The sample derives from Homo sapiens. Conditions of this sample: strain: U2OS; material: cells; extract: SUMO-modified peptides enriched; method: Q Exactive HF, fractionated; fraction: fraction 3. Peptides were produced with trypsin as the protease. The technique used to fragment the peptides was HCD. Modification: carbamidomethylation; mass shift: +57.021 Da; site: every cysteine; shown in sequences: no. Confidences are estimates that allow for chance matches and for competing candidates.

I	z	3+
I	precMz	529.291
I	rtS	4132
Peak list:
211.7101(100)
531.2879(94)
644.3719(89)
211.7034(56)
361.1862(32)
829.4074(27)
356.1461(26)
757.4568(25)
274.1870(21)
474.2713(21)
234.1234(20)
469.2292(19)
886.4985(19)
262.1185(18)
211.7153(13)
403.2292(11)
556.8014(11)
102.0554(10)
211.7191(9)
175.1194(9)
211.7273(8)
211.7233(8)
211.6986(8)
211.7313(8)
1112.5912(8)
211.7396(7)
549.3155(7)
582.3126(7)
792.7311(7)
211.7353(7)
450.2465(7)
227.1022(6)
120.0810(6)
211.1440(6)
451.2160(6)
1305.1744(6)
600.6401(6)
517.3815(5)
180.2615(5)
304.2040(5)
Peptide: NFVLPEEIIQEVR (99%)
Mods: none
Elemental formula: C72H116N18O22
Backbone bonds with an ion: 10 of 12
From protein: MRG/MORF4L-binding protein (MRGBP, Q9NV56)
Residues: 104-116
Neutral mass: 1584.851 Da
Fragment annotation: 531.2879: y4+, 644.3719: y5+, 361.1862: b3+, 829.4074: b7+, 356.1461: internal PEE, 757.4568: y6+, 274.1870: y2+, 474.2713: b4+, 234.1234: a2+, 469.2292: internal LPEE, 886.4985: y7+, 262.1185: b2+, 403.2292: y3+, 556.8014: y9++, 102.0554: Imm-E, 175.1194: y1+, 1112.5912: y9+, 582.3126: internal PEEII, 227.1022: internal PE, 120.0810: Imm-F, 211.1440: internal LP